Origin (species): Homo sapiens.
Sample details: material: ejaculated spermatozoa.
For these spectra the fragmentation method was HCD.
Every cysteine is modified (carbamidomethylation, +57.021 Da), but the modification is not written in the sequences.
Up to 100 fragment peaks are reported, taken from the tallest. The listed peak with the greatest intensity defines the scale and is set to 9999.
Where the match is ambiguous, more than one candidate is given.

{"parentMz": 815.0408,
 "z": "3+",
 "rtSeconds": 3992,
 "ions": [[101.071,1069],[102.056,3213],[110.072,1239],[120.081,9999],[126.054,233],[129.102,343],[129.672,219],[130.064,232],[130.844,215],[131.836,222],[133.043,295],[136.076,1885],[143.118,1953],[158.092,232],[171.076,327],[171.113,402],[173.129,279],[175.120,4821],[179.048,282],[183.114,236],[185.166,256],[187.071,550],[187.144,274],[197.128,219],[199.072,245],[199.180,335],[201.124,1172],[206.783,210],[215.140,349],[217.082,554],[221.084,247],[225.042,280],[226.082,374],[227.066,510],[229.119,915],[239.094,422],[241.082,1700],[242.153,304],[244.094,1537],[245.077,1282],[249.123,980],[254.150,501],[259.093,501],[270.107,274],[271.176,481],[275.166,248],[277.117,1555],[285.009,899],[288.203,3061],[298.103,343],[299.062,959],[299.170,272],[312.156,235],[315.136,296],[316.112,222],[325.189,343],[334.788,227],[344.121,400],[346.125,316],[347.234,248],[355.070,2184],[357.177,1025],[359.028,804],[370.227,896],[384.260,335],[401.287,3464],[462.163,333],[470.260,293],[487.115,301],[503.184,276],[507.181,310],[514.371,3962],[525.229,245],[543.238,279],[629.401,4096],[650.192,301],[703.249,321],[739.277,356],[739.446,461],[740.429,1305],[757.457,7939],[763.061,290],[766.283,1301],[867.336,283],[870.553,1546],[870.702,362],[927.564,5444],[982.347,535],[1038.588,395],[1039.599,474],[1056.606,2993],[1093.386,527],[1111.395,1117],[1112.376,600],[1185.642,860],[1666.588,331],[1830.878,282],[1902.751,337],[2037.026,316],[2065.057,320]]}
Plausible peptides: {"YN[Deamidated]GGNCVTDEFEEGIQDIILR": 0.90, "YNGGN[Deamidated]CVTDEFEEGIQDIILR": 0.05}
Localization is not certain.
Mods: deamidation on N2; Calculated monoisotopic mass: 2442.1009 Da; Error: -0.1 ppm; Cleavages seen: 15 of 20; Protein's organism: Homo sapiens; Precursor neutral mass: 2442.101 Da; Order not fixed by the main ion series: Y1-N5, C6-V7
Fragment assignments for the leading candidate: 120.081 immonium F; 757.457 y6; 927.564 y8; 175.120 y1; 629.401 y5; 514.371 y4; 401.287 y3; 102.056 immonium E; 288.203 y2; 1056.606 y9; 143.118 internal GI-CO; 136.076 immonium Y; 241.082 internal EE-H2O; 277.117 internal EF; 870.553 y7; 244.094 internal QD; 740.429 y6-NH3; 766.283 b7; 245.077 internal DE; 201.124 internal VT; 1111.395 b10; 101.071 immonium Q; 357.177 internal IQD; 249.123 internal EF-CO; 229.119 internal DI; 370.227 y6-H2O^2; 1185.642 y10; 217.082 internal TD; 187.071 internal EG; 982.347 b9; 1093.386 b10-H2O; 227.066 internal DE-H2O; 259.093 internal EE; 271.176 y2-NH3; 1039.599 y9-H2O M+1; 739.446 y6-H2O; 171.113 internal GI; 344.121 internal N[Deamidated]GGN; 1038.588 y9-H2O; 298.103 internal EEG-H2O; 384.260 y3-NH3; 346.125 internal TDE; 507.181 b5; 650.192 b6-NH3; 133.043 immonium C(cam); 470.260 internal IQDI; 867.336 b8; 173.129 internal VT-CO; 299.170 internal GIQ; 199.072 internal TD-H2O; 183.114 internal VT-H2O; 158.092 y1-NH3; 316.112 internal EEG